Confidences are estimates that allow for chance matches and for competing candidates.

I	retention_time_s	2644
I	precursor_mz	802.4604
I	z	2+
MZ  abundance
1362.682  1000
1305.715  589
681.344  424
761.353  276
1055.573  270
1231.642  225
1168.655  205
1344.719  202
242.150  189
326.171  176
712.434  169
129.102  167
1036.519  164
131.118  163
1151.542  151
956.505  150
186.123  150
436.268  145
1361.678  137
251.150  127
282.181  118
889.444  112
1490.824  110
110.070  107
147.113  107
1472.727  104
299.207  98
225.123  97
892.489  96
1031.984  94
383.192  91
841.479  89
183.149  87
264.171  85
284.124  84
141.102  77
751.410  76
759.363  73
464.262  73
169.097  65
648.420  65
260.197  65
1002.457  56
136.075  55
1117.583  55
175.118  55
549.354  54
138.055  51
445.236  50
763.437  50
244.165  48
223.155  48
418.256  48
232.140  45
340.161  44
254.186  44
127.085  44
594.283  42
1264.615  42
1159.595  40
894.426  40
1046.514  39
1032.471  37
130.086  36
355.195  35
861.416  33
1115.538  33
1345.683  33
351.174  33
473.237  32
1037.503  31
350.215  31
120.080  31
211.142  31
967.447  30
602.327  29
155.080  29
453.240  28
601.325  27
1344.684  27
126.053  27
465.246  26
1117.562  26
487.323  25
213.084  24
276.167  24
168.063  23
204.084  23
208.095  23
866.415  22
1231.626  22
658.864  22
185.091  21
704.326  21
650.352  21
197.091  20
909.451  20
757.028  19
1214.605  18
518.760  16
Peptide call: [Carbamidomethyl]-LKHLVDEPQNLIK, probability 45%; or LK[Carbamidomethyl]HLVDEPQNLIK, probability 45%
The doubt is over which residue is modified.
Protein's organism: Bos taurus; Measured neutral mass: 1602.906 Da
Assignments (first sequence):
| m/z | ion |
|---|---|
| 1305.715 | y(11) |
| 1055.573 | y(9) |
| 1231.642 | b(10) |
| 1168.655 | y(10) |
| 1344.719 | b(11) |
| 712.434 | y(6) |
| 129.102 | y(1)-H2O |
| 956.505 | y(8) |
| 436.268 | b(3) |
| 282.181 | b(2)-NH3 |
| 110.070 | imm. H |
| 147.113 | y(1) |
| 299.207 | b(2) |
| 892.489 | b(7) |
| 841.479 | y(7) |
| 648.420 | b(5) |
| 260.197 | y(2) |
| 549.354 | b(4) |
| 418.256 | b(3)-H2O |
| 340.161 | int(PQN) |
| 130.086 | y(1)-NH3 |
| 350.215 | int(HLV) |
| 465.246 | int(HLVD) |
| 487.323 | y(4) |
| 1214.605 | b(10)-NH3 |

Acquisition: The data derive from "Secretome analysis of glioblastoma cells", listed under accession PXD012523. Source organism: Homo sapiens. The study asks which proteins glioblastoma cells secrete under hypoxia in a PERK-dependent way. Conditioned serum-free media from LN308 cells were collected after 72 h under hypoxia or normoxia, with or without the PERK inhibitor GSK2606414, and analysed by label-free shotgun proteomics. The sample: strain: LN308 glioblastoma cell line; material: conditioned medium (secretome); medium: serum-free DMEM; extract: ethanol-precipitated proteins, tryptic digest. Proteins were digested with trypsin. Run on Q Exactive.